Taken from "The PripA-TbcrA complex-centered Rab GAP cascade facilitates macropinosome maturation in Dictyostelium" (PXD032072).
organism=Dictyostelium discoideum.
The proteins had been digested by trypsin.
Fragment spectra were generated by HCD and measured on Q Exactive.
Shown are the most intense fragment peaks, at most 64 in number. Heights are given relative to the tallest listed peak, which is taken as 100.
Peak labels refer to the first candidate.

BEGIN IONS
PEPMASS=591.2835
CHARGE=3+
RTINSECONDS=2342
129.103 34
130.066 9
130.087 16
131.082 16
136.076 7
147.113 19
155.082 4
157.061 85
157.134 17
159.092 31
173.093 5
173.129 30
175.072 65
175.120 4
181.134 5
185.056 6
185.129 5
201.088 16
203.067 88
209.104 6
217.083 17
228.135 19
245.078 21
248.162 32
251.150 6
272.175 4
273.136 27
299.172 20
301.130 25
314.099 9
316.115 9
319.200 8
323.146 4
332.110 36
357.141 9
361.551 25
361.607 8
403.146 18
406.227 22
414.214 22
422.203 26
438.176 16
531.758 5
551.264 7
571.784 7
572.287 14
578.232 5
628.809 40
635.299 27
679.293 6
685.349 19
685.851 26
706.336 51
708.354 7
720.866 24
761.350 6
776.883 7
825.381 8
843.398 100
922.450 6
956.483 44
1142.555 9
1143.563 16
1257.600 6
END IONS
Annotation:
147.113	y(1)
248.162	y(2)
319.200	y(3)
406.227	y(4)
635.299	y(6)
706.336	y(7)
843.398	y(8)
422.203	y(8)++
956.483	y(9)
1142.555	y(10)
571.784	y(10)++
628.809	y(11)++
685.349	y(12)++
720.866	y(13)++
203.067	b(2)
332.110	b(3)
403.146	b(4)
129.103	y(1)-H2O
130.087	y(1)-NH3
825.381	y(8)-H2O
776.883	y(14)-NH3++
185.056	b(2)-H2O
314.099	b(3)-H2O
175.072	a(2)
155.082	internal AT-H2O
157.134	internal AI-CO
173.093	internal AT
185.129	internal AI
201.088	internal EA
209.104	internal HA
217.083	internal DE-CO
228.135	internal IN
245.078	internal DE
251.150	internal LH
273.136	internal NW-CO
299.172	internal AIN
301.130	internal NW
316.115	internal DEA
323.146	internal HAN
414.214	internal INW
438.176	internal HAND
159.092	W immonium
685.851	y(12)++ isotope
Sequences that fit:
* SDEAINWLHANDSATK	99%
PTMs: none | Molecular formula: C75H114N22O28 | Monoisotopic mass: 1770.8173 Da | Mass error: +6.4 ppm | Cleavages seen: 13 of 15 | Protein: Heat shock cognate 70 kDa protein 2 (hspE-1, Q557E0) | Protein positions: 573-588 | Species: Dictyostelium discoideum | Neutral mass: 1770.829 Da | Residues the ladder does not order: S1-D2, N11-D12